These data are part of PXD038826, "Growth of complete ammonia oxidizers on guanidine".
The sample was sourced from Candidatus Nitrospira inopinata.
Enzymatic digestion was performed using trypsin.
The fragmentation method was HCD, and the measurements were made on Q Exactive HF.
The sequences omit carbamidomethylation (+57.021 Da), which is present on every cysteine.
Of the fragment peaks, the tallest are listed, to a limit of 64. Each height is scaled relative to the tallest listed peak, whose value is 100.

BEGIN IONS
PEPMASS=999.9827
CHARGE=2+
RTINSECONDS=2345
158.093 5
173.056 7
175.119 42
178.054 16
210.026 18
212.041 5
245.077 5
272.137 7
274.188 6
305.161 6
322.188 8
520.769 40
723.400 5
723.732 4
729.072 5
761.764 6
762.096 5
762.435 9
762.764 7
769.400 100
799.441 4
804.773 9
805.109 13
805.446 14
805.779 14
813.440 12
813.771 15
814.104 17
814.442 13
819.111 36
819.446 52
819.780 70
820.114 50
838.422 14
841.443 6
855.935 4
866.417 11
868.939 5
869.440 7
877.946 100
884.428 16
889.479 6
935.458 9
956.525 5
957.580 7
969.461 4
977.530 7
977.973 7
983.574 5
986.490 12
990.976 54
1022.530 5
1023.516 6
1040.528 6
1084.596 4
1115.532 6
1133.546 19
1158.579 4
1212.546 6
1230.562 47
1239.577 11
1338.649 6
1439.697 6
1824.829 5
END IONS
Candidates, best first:
* EDLGQTVTDRN(deam)GNYIFR, 90%
Elemental formula: C85H131N25O31
Calculated monoisotopic mass: 1997.9443 Da
Mass error: +3.3 ppm
Protein: Uncharacterized protein (NITINOP_1582, A0A0S4KTC6)
Organism: Candidatus Nitrospira
Neutral mass: 1997.951 Da
Stretches of unproven order: L3-D9, G12-I15
Peak assignments: {"y1": 175.119, "y2": 322.188, "y6": 769.400, "y7": 884.428, "y8": 1040.528, "y8 2+": 520.769, "y15 2+": 877.946, "y16 2+": 935.458, "b2": 245.077, "b10": 1115.532, "b11": 1230.562, "b16": 1824.829, "y1-NH3": 158.093, "y2-NH3": 305.161, "y10-NH3": 1239.577, "y11-NH3": 1338.649, "y12-NH3": 1439.697, "y15-H2O 2+": 868.939, "y15-NH3 2+": 869.440, "b11-H2O": 1212.546, "precursor-H2O 2+": 990.976, "N(deam)G internal": 173.056, "DR internal": 272.137}